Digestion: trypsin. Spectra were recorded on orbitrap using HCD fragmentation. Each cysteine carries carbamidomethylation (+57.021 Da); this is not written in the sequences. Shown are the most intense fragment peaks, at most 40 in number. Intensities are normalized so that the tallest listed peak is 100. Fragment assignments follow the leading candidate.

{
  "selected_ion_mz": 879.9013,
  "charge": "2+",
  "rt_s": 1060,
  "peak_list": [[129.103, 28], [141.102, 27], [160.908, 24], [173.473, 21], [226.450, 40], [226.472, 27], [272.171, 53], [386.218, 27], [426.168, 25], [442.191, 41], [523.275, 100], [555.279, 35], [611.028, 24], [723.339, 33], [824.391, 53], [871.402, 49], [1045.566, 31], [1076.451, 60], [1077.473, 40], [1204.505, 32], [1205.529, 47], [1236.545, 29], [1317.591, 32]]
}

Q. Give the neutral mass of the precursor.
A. (m/z − 1.00728) × 2 = 1757.788 Da.

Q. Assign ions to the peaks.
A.
  272.171 y2 +PR
  386.218 y3 +N
  523.275 y4 +H
  824.391 y6 +WD
  1076.451 y8 +HD
  1204.505 y9 +Q
  1317.591 y10 +I
  723.339 y11(2+) +Q
  442.191 b4
  555.279 b5 +I
  1236.545 b10
  871.402 precursor-NH3(2+)

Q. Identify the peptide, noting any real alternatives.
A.
1. SPEQIQHDWDHNPR: secure

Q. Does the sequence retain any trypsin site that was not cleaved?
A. No, none.

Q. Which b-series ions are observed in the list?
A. b4, b5 and b10.

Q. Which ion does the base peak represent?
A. The identity of the m/z 523.275 peak is y4: the last 4 residues (HNPR), charge 1+.